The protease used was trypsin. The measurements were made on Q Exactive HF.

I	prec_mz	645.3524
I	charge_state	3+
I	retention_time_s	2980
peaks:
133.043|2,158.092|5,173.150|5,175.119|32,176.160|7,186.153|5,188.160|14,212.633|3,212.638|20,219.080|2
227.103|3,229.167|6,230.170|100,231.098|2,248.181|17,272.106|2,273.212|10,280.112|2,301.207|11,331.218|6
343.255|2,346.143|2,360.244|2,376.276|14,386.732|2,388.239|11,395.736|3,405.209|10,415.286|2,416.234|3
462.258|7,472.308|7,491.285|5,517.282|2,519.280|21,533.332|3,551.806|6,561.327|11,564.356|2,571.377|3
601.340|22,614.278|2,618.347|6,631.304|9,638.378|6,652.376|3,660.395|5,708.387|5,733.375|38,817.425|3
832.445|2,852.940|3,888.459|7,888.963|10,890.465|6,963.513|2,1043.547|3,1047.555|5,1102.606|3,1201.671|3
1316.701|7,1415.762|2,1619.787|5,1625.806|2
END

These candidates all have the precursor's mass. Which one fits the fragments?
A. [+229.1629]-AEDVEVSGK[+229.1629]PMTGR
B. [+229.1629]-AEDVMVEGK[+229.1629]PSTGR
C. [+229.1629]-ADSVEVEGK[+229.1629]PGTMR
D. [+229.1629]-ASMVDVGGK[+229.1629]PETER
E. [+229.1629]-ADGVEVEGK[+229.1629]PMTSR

[+229.1629]-ASMVDVGGK[+229.1629]PETER (D).

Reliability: confident, 99%
Peak labels: 230.170: whole tag; 733.375: b5; 175.119: y1; 601.340: y9++; 519.280: b3; 301.207: b1; 388.239: b2; 405.209: y3; 273.212: a1; 631.304: y5; 1316.701: y10; 472.308: int. GGK[+229.1629]; 551.806: y8++; 618.347: b4; 491.285: a3; 158.092: y1-NH3; 708.387: y11++; 817.425: y13++; 652.376: b9++; 1102.606: y8; 571.377: int. VGGK[+229.1629]; 1201.671: y9; 227.103: int. PE; 231.098: int. ET; 614.278: y5-NH3; 360.244: a2; 415.286: int. GK[+229.1629]; 832.445: b6; 1415.762: y11; 346.143: int. MVD; 219.080: int. SM